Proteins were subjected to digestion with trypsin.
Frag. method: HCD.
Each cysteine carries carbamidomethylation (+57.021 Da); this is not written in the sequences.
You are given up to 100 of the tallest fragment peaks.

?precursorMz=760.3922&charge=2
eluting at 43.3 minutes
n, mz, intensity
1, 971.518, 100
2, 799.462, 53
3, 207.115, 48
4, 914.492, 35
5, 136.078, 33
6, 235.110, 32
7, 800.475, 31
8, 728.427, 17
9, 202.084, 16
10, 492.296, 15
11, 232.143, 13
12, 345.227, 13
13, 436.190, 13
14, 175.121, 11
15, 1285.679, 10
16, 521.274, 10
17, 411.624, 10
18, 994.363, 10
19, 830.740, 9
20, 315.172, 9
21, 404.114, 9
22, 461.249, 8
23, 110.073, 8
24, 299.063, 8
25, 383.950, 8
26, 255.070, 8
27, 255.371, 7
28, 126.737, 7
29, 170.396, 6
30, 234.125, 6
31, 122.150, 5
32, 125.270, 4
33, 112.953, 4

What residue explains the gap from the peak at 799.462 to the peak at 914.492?
A difference of 115.030 is observed; it matches asparagine (N) with deamidation, residue mass 115.027.

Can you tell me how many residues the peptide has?
14 amino acid residues.

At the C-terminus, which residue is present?
Residue: arginine (R).

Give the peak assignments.
110.073 Imm-H; 136.078 Imm-Y; 175.121 y1; 202.084 internal SN; 207.115 a2; 232.143 y2; 235.110 b2; 315.172 internal SNL; 345.227 y3; 436.190 b4; 492.296 y4; 728.427 y6; 799.462 y7; 914.492 y8; 971.518 y9; 1285.679 y12

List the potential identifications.
AYSNLGN(+0.98)AHVFLGR - 0.99